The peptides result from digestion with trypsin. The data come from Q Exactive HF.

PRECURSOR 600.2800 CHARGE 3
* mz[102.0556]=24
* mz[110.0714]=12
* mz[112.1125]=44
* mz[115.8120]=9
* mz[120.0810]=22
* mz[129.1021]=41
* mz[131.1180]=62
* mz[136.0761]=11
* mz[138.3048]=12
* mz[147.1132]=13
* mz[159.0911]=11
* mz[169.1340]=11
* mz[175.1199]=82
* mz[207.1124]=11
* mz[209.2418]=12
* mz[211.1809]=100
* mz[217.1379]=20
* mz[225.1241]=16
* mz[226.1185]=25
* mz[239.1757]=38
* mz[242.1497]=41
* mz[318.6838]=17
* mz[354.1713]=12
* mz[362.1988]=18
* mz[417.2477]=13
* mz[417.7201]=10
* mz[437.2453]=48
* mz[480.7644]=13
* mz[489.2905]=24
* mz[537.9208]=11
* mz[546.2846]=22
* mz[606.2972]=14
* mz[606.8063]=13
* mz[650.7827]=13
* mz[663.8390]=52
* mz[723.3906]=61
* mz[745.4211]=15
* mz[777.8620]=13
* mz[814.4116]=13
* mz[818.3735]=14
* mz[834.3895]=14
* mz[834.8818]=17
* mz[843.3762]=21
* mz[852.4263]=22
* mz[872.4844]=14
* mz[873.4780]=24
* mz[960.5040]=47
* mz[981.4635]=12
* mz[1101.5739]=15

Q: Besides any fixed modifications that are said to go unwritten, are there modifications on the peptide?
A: Yes. The peptide carries the following: carbamidomethylation on C5.

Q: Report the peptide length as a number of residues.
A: It has 13 residues.

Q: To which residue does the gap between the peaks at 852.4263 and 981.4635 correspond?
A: Gap of 129.0372 observed, consistent with residue mass 129.0426 for glutamate (E).

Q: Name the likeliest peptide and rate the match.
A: IMREC[Carbamidomethyl]QEESFWKR
Confidence: very likely

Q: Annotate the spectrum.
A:
ion	m/z
imm. E	102.06
imm. F	120.08
imm. W	159.09
y1	175.12
a2	217.14
y4(2+)	318.68
y5(2+)	362.20
y6-18(2+)	417.72
y3	489.29
y5	723.39
y11(2+)	777.86
b6	818.37
y12-18(2+)	834.39
y12-17(2+)	834.88
y12(2+)	843.38
y6	852.43
y7	981.46

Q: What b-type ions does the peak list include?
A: b6.

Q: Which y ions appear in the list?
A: y1, y3, y4, y5, y6, y7, y11 and y12.